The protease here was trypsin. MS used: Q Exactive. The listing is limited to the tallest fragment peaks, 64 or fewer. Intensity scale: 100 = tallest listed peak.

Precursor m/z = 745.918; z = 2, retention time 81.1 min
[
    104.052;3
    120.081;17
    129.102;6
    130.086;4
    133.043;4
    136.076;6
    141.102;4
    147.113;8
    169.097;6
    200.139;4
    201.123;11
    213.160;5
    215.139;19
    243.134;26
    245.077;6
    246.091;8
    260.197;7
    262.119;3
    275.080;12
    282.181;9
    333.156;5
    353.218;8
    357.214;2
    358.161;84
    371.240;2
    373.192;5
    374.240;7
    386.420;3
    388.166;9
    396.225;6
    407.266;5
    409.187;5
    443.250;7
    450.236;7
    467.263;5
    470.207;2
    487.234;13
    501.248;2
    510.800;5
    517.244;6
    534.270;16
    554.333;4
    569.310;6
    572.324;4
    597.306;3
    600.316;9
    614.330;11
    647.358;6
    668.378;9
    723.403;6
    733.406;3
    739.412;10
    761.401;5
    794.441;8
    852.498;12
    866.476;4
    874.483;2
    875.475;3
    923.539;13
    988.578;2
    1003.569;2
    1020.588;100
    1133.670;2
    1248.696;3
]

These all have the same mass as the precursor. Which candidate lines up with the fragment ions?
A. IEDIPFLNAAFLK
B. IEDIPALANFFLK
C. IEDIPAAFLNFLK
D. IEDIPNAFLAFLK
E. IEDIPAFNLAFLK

(B)
A count of matched b and y ions gives 10 for A, 14 for B, 11 for C, 10 for D and 12 for E.

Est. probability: 0.99
Peak assignments: y1 147.113 | y2 260.197 | y3 407.266 | y4 554.333 | y5 668.378 | y6 739.412 | y7 852.498 | y8 923.539 | y9 1020.588 | y9^2+ 510.800 | y10 1133.670 | y11 1248.696 | b2 243.134 | b3 358.161 | y1-H2O 129.102 | y1-NH3 130.086 | y9-NH3 1003.569 | a2 215.139 | int PA-CO 141.102 | int PA 169.097 | int ED 245.077 | int NF 262.119 | int IPA 282.181 | int ANF 333.156 | int PALA 353.218 | int NFF 409.187 | int PALAN 467.263 | int PALANF 614.330 | imm F 120.081